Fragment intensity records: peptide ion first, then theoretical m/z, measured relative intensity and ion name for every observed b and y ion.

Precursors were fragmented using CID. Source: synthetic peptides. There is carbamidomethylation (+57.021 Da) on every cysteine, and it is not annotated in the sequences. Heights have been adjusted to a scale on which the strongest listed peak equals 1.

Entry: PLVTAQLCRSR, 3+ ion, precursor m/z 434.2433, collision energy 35
211.144 : 0.080 (b_2)
310.213 : 0.020 (b_3)
445.735 : 0.020 (y_7^2+)
496.259 : 0.150 (y_8^2+)
545.793 : 1.000 (y_9^2+)
602.335 : 0.160 (y_10^2+)

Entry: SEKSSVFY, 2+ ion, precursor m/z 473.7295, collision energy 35
182.081 : 0.510 (y_1)
217.082 : 0.120 (b_2)
329.150 : 0.790 (y_2)
345.177 : 0.040 (b_3)
365.692 : 0.020 (y_6^2+)
383.193 : 0.110 (b_7^2+)
428.218 : 0.030 (y_3)
430.213 : 0.010 (y_7^2+)
432.209 : 0.020 (b_4)
519.241 : 0.020 (b_5)
602.282 : 0.040 (y_5)
618.309 : 0.780 (b_6)
730.377 : 0.300 (y_6)
765.378 : 1.000 (b_7)

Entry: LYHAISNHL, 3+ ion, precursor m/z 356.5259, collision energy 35
132.102 : 0.020 (y_1)
235.622 : 0.010 (y_4^2+)
243.129 : 0.020 (b_4^2+)
269.161 : 0.020 (y_2)
277.155 : 0.010 (b_2)
292.164 : 0.010 (y_5^2+)
299.671 : 0.050 (b_5^2+)
383.204 : 0.010 (y_3)
396.212 : 0.060 (y_7^2+)
414.214 : 0.030 (b_3)
468.738 : 0.100 (b_8^2+)
470.236 : 0.240 (y_4)
477.743 : 1.000 (y_8^2+)
485.251 : 0.050 (b_4)
583.320 : 0.020 (y_5)
654.357 : 0.040 (y_6)

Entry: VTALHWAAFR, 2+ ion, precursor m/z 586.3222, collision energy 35
175.119 : 0.020 (y_1)
201.123 : 0.020 (b_2)
272.160 : 0.050 (b_3)
322.187 : 0.110 (y_2)
385.245 : 0.060 (b_4)
393.224 : 0.150 (y_3)
394.204 : 0.450 (y_6^2+)
450.746 : 0.210 (y_7^2+)
464.262 : 0.390 (y_4)
486.264 : 0.600 (y_8^2+)
522.303 : 0.340 (b_5)
536.788 : 0.490 (y_9^2+)
650.341 : 1.000 (y_5)
708.383 : 0.170 (b_6)
779.420 : 0.090 (b_7)
787.400 : 0.970 (y_6)
850.457 : 0.070 (b_8)
900.484 : 0.150 (y_7)
971.521 : 0.230 (y_8)
997.525 : 0.060 (b_9)
1072.569 : 0.020 (y_9)

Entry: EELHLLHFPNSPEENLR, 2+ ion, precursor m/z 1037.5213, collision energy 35
402.246 : 0.030 (y_3)
509.235 : 0.070 (b_4)
510.269 : 0.010 (b_8^2+)
531.289 : 0.060 (y_4)
622.320 : 0.170 (b_5)
707.859 : 0.050 (b_12^2+)
735.404 : 0.240 (b_6)
757.384 : 0.100 (y_6)
783.407 : 0.040 (y_13^2+)
844.416 : 0.120 (y_7)
851.937 : 0.180 (y_14^2+)
872.462 : 0.270 (b_7)
908.479 : 0.350 (y_15^2+)
958.459 : 0.040 (y_8)
1019.531 : 0.630 (b_8)
1055.512 : 1.000 (y_9)
1202.580 : 0.610 (y_10)
1230.627 : 0.030 (b_10)
1317.659 : 0.030 (b_11)
1339.639 : 0.670 (y_11)
1452.723 : 0.340 (y_12)
1543.754 : 0.040 (b_13)
1565.807 : 0.090 (y_13)
1672.797 : 0.020 (b_14)
1899.924 : 0.020 (b_16)